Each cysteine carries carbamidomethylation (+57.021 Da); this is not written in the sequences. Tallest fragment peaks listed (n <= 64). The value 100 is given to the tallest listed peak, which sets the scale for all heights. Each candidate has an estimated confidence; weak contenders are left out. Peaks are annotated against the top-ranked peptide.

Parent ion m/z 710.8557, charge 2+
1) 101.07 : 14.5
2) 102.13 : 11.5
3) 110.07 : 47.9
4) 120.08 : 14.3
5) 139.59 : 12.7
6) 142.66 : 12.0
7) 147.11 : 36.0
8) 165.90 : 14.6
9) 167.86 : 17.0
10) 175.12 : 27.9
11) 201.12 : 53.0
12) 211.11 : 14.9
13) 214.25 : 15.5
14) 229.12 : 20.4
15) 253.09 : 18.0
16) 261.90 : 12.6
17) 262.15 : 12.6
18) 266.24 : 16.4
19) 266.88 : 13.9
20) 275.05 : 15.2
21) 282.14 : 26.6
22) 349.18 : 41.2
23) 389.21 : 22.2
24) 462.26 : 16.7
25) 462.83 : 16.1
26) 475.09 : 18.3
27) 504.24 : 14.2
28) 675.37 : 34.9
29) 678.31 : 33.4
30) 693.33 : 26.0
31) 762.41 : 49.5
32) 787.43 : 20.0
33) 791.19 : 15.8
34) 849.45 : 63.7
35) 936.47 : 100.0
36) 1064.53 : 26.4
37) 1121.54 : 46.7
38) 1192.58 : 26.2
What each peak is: immonium Q (101.07), y1 (175.12), a2 (201.12), b2-18 (211.11), b2 (229.12), y2 (262.15), b3-18 (282.14), y3 (349.18), y4 (462.26), y7 (675.37), y8 (762.41), y9 (849.45), y10 (936.47), y11 (1064.53), y12 (1121.54), y13 (1192.58)
Best candidate: EVAGQSSSGGVISSR
Est. probability: 99%
Modifications: none | Monoisotopic mass: 1419.6954 Da | Precursor mass error: +1.0 ppm | Explained intensity: 58% | Backbone bonds with an ion: 11 of 14 | Taxon: Marchantia polymorpha

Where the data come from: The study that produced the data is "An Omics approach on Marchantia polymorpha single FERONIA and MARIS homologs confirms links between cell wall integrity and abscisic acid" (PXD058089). Biological source: Marchantia polymorpha. Sample details: run type: fraction series; material: thallus with rhizoids; pooled conditions: Tak-1, Tak-2, Mpfer-1, Mpmri-1; extract: strong cation exchange fractionation; fraction: SCX fraction 5. The protease used was trypsin. Mass spectrometer Q Exactive Plus, fragmentation HCD.